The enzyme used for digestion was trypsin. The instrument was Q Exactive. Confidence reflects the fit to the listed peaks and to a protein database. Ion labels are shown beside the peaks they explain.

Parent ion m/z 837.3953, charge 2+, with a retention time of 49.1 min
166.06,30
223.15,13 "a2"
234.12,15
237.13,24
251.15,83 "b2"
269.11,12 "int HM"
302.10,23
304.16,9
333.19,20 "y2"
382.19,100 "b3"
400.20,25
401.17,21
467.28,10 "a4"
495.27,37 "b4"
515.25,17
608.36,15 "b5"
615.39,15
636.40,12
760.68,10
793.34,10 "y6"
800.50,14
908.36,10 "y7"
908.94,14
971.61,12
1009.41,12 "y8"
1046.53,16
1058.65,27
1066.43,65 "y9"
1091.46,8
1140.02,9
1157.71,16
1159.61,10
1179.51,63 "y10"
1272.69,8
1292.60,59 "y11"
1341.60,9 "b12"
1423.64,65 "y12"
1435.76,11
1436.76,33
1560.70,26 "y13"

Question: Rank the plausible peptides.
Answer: IHMIIGTDEESDWK (prob. 0.99)

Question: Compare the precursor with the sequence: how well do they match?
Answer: The calculated m/z equals 837.3956; accordingly, the error equals -0.4 ppm.

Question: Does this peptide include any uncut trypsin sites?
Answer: Zero.